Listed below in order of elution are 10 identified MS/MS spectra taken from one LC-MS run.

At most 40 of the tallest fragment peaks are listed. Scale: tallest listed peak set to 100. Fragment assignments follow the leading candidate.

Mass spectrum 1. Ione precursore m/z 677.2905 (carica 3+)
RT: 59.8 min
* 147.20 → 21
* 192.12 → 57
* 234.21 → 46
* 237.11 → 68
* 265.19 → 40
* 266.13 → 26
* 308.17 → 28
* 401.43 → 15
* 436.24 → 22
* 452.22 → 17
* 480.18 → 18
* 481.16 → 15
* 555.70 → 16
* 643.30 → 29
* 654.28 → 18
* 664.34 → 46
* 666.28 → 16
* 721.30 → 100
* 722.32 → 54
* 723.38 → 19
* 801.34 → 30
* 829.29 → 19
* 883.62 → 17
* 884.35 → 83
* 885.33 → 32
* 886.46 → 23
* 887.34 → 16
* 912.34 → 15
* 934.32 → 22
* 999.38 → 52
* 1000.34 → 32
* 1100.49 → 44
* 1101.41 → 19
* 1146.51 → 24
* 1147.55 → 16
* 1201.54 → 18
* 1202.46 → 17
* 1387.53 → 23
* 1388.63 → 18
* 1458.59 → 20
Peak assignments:
147.20: y1 +K
234.21: y2 +S
436.24: y4 +SD
664.34: y5 +C(+125.05)
721.30: y6 +G
884.35: y7 +Y
999.38: y8 +D
1100.49: y9 +T
1201.54: y10 +T
1387.53: y11 +W
1458.59: y12 +A
883.62: y15 2+ +IGH
934.32: y16 2+ +T
265.19: b2 +YT
643.30: b6
829.29: b7 +W
1146.51: b10 +TTD
237.11: a2
722.32: y6 M+1
885.33: y7 M+1
1000.34: y8 M+1
1101.41: y9 M+1
1147.55: b10 M+1
1388.63: y11 M+1
Possible sequences:
1. YTIGHAWTTDYGC(+125.05)SDSK, confident, 99%
Elemental formula: C89H124N22O31S; Theoretical neutral mass: 2028.8524 Da; Bond coverage: 13 of 16; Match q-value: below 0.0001; Residues whose order the peaks leave open: I3-H5, S14-D15

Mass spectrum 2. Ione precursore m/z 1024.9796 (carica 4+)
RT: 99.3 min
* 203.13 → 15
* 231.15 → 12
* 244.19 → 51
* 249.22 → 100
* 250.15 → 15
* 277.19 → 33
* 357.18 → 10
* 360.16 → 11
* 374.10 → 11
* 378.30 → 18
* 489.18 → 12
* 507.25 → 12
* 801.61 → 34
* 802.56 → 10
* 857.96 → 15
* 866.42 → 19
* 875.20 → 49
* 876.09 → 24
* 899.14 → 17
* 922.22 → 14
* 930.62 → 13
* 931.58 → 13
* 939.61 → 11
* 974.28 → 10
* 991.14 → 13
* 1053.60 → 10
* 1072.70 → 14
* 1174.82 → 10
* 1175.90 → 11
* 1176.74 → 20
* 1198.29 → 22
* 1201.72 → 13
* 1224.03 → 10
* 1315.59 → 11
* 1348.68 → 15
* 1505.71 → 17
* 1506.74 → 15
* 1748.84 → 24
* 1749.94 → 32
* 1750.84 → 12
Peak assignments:
244.19: y2 +PK
357.18: y3 +L
1072.70: y9
1201.72: y10 +E
1348.68: y11 +F
1748.84: y15
1174.82: y20 2+
991.14: y25 3+
277.19: b2 +YI
378.30: b3 +T
507.25: b4 +E
360.16: b3-H2O
489.18: b4-H2O
249.22: a2
875.20: y15 2+ or b14 2+
1224.03: y21 2+ or b20 2+
1749.94: b29 2+ or b14
Possible sequences:
1. YITEPEM(+15.99)VFEEHEVNEDIQPMTAFESEKEIELPK, probable, 90%
Elemental formula: C181H274N40O64S2; Theoretical neutral mass: 4095.8857 Da; Bond coverage: 11 of 33; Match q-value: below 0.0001; Residues whose order the peaks leave open: Y1-I2, P5-F9, E10-V14, N15-Q19, P20-A23, S26-E31, P33-K34

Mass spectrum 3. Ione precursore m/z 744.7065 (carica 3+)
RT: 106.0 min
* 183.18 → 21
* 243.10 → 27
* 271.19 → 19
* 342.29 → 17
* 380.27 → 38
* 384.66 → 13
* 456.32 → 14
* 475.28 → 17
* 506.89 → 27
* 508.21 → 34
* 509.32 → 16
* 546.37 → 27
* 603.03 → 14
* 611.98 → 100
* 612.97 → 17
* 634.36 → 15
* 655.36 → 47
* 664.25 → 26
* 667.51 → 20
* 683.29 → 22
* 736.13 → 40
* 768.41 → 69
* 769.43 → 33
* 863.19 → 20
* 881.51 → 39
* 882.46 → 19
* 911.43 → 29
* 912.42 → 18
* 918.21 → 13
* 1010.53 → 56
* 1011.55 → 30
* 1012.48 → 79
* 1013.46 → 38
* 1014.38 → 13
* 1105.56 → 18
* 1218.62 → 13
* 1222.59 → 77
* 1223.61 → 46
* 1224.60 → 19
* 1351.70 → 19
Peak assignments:
475.28: y3 +WNR
546.37: y4 +A
683.29: y5 +H
342.29: y5 2+
911.43: y6 +C(+125.05)
456.32: y6 2+
1012.48: y7 +T
506.89: y7 2+
1222.59: y9 +PI
611.98: y9 2+
1351.70: y10 +E
863.19: y13 2+ +FLL
664.25: y15 3+ +HQ
243.10: b2 +(+42.01)-SL
380.27: b3 +H
508.21: b4 +Q
655.36: b5 +F
768.41: b6 +L
384.66: b6 2+
881.51: b7 +L
1010.53: b8 +E
271.19: y2-H2O
603.03: y9-H2O 2+
667.51: y10-H2O 2+
918.21: y14-H2O 2+
509.32: b4 M+1
769.43: b6 M+1
882.46: b7 M+1
912.42: y6 M+1
1011.55: b8 M+1
1013.46: y7 M+1
1223.61: y9 M+1
Possible sequences:
1. (+42.01)-SLHQFLLEPITC(+125.05)HAWNR, confident, 99%
Elemental formula: C102H150N28O27S; Theoretical neutral mass: 2231.0946 Da; Bond coverage: 12 of 16; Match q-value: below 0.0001; Residues whose order the peaks leave open: S1-L2, P9-I10, W15-R17

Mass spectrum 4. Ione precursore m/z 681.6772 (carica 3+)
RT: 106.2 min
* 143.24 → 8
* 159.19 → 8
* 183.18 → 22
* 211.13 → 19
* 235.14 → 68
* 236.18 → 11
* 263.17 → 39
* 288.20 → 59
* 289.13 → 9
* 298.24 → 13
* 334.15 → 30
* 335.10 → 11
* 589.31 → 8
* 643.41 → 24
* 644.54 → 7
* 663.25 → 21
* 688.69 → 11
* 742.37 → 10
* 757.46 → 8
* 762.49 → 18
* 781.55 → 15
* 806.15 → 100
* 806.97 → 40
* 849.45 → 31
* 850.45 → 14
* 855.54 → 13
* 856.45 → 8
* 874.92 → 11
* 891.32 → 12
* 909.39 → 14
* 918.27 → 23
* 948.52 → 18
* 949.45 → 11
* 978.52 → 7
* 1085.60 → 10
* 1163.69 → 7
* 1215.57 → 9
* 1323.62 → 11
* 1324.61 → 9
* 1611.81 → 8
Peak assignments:
288.20: y2 +LR
589.31: y4 +WD
849.45: y6 +FI
948.52: y7 +V
1085.60: y8 +H
757.46: y11 2+ +AC(+125.05)E
806.15: y12 2+ +P
855.54: y13 2+ +V
891.32: y14 2+ +A
263.17: b2 +YV
334.15: b3 +A
1323.62: b11-H2O
235.14: a2
159.19: imm. W
850.45: y6 M+1
949.45: y7 M+1
1324.61: b11-H2O M+1
Possible sequences:
1. YVAVPAC(+125.05)EHVFIWDLR, confident, 99%
Elemental formula: C97H139N23O24S; Theoretical neutral mass: 2042.0084 Da; Bond coverage: 9 of 15; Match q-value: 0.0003; Residues whose order the peaks leave open: Y1-V2, A6-E8, F11-I12, W13-D14, L15-R16

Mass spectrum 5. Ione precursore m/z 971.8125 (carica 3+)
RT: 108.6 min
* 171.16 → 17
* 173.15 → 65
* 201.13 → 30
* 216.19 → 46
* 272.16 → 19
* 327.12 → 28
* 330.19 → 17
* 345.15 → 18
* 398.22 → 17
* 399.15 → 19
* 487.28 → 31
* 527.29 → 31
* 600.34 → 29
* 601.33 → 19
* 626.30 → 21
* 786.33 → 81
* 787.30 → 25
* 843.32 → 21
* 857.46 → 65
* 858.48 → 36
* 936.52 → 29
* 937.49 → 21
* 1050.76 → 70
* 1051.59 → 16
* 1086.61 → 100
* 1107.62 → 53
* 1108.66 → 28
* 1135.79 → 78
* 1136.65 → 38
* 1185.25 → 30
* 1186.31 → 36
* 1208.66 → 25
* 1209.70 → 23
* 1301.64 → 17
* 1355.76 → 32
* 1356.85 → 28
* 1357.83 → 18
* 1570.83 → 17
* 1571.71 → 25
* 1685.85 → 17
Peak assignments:
272.16: y2 +PR
487.28: y4 +NT
600.34: y5 +I
786.33: y6 +W
857.46: y7 +A
1107.62: y9 +HL
1208.66: y10 +T
1355.76: y11 +F
1570.83: y13 +SQ
1685.85: y14 +D
843.32: y14 2+
936.52: y16 2+ +SV
1050.76: y17 2+ +C(+125.05)
1135.79: y19 2+ +VA
1185.25: y20 2+ +V
201.13: b2 +SI
398.22: b4-H2O
399.15: b4-NH3
527.29: b5-H2O
626.30: b6-H2O
173.15: a2
787.30: y6 M+1
858.48: y7 M+1
1108.66: y9 M+1
1209.70: y10 M+1
1356.85: y11 M+1
Possible sequences:
1. SINTEVVAC(+125.05)SVDSQFTHLAWINTPR, confident, 99%
Elemental formula: C128H197N35O41S; Theoretical neutral mass: 2912.4127 Da; Bond coverage: 15 of 24; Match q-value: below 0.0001; Residues whose order the peaks leave open: S1-I2, N3-E5, V7-A8, S10-V11, S13-Q14, H17-L18, N22-T23, P24-R25

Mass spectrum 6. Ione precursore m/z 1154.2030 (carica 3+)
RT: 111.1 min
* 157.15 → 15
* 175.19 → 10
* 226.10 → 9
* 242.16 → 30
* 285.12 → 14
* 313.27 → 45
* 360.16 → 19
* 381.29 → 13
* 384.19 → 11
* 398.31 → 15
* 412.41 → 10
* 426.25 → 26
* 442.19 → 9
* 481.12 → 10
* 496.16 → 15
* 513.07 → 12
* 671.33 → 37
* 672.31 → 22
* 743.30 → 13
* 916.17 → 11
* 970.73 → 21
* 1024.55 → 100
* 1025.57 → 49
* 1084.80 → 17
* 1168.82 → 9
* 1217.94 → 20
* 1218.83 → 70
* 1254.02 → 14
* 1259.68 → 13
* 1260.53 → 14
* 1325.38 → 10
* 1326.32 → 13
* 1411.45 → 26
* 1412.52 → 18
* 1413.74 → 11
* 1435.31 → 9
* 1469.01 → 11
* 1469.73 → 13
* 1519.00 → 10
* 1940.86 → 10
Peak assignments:
175.19: y1 +R
360.16: y3 +NA
671.33: y6 +PVD
1024.55: y9 +PQK
513.07: y9 2+
970.73: y16 2+
1084.80: y17 2+ +C(+125.05)
1217.94: y20 2+ +PGL
1254.02: y21 2+ +A
1411.45: y23 2+ +SC(+125.05)
1469.01: y24 2+ +D
242.16: b3 +ALG
313.27: b4 +A
426.25: b5 +L
1218.83: b21 2+
1435.31: b25-H2O 2+
285.12: a4
398.31: a5
1025.57: y9 M+1
Possible sequences:
1. ALGALVDSC(+125.05)APGLC(+125.05)PDWESWDPQKPVDNAR, confident, 99%
Elemental formula: C152H226N40O49S2; Theoretical neutral mass: 3459.5864 Da; Bond coverage: 13 of 29; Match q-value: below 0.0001; Residues whose order the peaks leave open: A1-G3, S8-C9, P11-L13, P15-D21, P22-K24, P25-D27, N28-A29

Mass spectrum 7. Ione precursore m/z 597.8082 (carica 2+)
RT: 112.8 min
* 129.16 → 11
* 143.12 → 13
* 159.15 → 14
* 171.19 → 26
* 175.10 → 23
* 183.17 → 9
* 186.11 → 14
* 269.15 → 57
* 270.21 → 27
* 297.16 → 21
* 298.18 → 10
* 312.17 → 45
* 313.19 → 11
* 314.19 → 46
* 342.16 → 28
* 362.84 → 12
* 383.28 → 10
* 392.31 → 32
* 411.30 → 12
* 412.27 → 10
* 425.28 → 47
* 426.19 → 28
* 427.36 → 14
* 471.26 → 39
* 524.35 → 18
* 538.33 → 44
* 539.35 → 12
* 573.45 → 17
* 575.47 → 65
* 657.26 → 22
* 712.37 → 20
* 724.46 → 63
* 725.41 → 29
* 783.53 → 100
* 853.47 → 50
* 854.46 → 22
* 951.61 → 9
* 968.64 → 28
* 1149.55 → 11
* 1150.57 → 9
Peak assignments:
175.10: y1 +R
312.17: y2 +H
425.28: y3 +I
538.33: y4 +L
724.46: y5 +W
362.84: y5 2+
853.47: y6 +E
342.16: b2 +C(+125.05)L
471.26: b3 +E
657.26: b4 +W
314.19: a2
159.15: imm. W
539.35: y4 M+1
725.41: y5 M+1
854.46: y6 M+1
Possible sequences:
1. C(+125.05)LEWLIHR, confident, 99%
Elemental formula: C55H83N15O13S; Theoretical neutral mass: 1193.6015 Da; Bond coverage: 6 of 7; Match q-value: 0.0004; Residues whose order the peaks leave open: C1-L2

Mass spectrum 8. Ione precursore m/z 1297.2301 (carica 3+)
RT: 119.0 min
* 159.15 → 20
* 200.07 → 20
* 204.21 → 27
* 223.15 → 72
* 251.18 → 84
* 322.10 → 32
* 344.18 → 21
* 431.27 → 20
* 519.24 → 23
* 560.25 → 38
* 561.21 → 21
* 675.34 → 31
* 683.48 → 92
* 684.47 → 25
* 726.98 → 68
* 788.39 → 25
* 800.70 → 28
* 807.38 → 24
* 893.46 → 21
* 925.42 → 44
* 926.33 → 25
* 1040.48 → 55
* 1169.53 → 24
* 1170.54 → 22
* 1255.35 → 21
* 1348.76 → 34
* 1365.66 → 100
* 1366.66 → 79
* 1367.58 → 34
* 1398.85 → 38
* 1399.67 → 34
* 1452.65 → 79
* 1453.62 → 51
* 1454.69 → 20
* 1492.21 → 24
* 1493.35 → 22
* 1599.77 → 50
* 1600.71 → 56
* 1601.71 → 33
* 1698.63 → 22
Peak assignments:
204.21: y2 +GK
560.25: y5 +C(+125.05)GA
675.34: y6 +D
788.39: y7 +L
925.42: y8 +H
1040.48: y9 +D
1169.53: y10 +E
1365.66: y12 +PV
683.48: y12 2+
1452.65: y13 +S
726.98: y13 2+
1599.77: y14 +F
800.70: y14 2+
1698.63: y15 +V
1255.35: y22 2+
1398.85: y25 2+ +TGE
251.18: b2 +SY
322.10: b3 +A
519.24: b5-H2O
223.15: a2
893.46: y24-H2O 3+ or y24-NH3 3+
159.15: imm. W
926.33: y8 M+1
1366.66: y12 M+1
1453.62: y13 M+1
1600.71: y14 M+1
Possible sequences:
1. SYAQSQGWWTGEGEFNFSEVFSPVEDHLDC(+125.05)GAGK, probable, 90%
Elemental formula: C174H237N43O58S; Theoretical neutral mass: 3888.6638 Da; Bond coverage: 15 of 33; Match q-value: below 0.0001; Residues whose order the peaks leave open: S1-Y2, Q4-W9, T10-E12, G13-E19, P23-V24, C30-A32, G33-K34

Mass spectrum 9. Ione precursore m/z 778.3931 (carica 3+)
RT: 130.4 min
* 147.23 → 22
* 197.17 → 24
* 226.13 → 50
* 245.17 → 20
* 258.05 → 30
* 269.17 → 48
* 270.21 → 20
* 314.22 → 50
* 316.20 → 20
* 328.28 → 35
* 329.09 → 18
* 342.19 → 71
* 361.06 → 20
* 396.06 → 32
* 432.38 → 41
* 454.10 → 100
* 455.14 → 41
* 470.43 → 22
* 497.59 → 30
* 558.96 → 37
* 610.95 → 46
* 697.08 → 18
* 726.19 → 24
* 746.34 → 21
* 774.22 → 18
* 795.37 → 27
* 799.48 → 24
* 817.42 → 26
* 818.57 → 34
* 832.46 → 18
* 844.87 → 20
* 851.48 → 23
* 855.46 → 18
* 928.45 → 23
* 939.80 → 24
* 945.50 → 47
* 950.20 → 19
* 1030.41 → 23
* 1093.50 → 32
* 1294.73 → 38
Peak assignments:
147.23: y1 +K
432.38: y4 +LAT
746.34: y6 +WQ
817.42: y7 +A
945.50: y8 +Q
1294.73: y11 +TTF
342.19: b2 +C(+125.05)I
795.37: b6
799.48: y7-H2O
928.45: y8-NH3
818.57: y14-H2O 2+
314.22: a2
Possible sequences:
1. C(+125.05)IPQLDPFTTFQAWQLATK, probable, 90%
Elemental formula: C109H161N25O30S; Theoretical neutral mass: 2332.1562 Da; Bond coverage: 8 of 18; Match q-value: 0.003; Residues whose order the peaks leave open: C1-I2, P3-D6, P7-F8, T9-F11, W14-Q15, L16-T18

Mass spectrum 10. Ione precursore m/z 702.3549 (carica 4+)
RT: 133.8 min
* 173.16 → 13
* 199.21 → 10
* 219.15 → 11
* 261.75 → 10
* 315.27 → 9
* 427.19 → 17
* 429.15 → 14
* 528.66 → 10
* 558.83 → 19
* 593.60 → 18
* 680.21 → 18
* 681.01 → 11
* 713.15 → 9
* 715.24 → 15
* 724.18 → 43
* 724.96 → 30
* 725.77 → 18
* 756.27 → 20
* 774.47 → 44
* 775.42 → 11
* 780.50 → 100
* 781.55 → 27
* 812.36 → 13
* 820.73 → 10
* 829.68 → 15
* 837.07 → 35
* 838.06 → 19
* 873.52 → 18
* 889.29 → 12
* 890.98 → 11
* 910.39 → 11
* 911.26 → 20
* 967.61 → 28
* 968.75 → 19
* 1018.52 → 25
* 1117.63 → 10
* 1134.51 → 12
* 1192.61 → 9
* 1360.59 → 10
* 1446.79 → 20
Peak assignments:
774.47: y6
1018.52: y8 +ED
1446.79: y11 +SC(+125.05)L
724.18: y11 2+
780.50: y12 2+ +L
837.07: y13 2+ +I
910.39: y14 2+ +F
967.61: y15 2+ +N
820.73: y20 3+
873.52: b8
1134.51: b10 +NF
427.19: b4-H2O
829.68: b14-H2O 2+
219.15: a2
775.42: y6 M+1
Possible sequences:
1. VFTPEEAVNFILSC(+125.05)LEDEKIQTR, probable, 90%
Elemental formula: C125H196N30O41S; Theoretical neutral mass: 2805.3895 Da; Bond coverage: 8 of 22; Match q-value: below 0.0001; Residues whose order the peaks leave open: V1-T3, P4-V8, S13-L15, E16-D17, E18-R23

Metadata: Species listed for the study: Homo sapiens and Mus musculus. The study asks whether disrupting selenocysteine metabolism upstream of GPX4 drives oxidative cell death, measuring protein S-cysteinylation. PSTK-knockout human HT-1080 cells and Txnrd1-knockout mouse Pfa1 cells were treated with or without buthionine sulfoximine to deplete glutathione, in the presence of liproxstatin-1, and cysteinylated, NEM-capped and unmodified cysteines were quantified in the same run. Recorded for this sample: extract: in-gel tryptic digest. Protease used: trypsin. Note that the data were acquired on Orbitrap Fusion Lumos with HCD fragmentation. Fragment tolerance: 0.5 m/z.